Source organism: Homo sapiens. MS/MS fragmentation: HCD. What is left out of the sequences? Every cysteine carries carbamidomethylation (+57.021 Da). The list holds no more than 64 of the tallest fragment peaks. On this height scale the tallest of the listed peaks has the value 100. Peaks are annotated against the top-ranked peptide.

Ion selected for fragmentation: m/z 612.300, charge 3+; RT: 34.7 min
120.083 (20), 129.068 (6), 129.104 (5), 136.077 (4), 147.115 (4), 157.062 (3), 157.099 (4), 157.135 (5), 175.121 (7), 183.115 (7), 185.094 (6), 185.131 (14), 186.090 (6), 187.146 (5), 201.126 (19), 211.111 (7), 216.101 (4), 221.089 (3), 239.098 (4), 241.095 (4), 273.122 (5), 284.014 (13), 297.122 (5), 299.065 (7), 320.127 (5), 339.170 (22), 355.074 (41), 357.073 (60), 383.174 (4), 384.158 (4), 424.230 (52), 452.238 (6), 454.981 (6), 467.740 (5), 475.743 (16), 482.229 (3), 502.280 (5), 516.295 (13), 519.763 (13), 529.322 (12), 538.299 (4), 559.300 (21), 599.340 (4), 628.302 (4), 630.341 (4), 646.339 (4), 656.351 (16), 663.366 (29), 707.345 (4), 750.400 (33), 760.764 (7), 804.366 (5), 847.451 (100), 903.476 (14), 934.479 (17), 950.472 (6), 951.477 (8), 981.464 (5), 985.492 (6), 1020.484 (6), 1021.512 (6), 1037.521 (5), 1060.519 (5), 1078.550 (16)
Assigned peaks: 175.121 [y1] | 516.295 [y4] | 663.366 [y5] | 750.400 [y6] | 847.451 [y7] | 424.230 [y7^2] | 934.479 [y8] | 467.740 [y8^2] | 1021.512 [y9] | 1078.550 [y10] | 646.339 [y5-NH3] | 1060.519 [y10-H2O] | 211.111 [b2-H2O] | 339.170 [b3-H2O] | 201.126 [a2] | 157.099 [internal-SP-CO] | 185.094 [internal-SP] | 186.090 [internal-QG] | 216.101 [internal-QS] | 273.122 [internal-GQS] | 120.083 [immonium F]
Sequences that fit: {"EVQGQSQGSSPSFNNLR": "probable"}
Modified residues: none; Monoisotopic mass: 1833.8606 Da; Bond coverage: 8 of 16; From protein: Testis-specific protein 10-interacting protein (TSGA10IP, Q3SY00); Location: 287-303; Taxon: Homo sapiens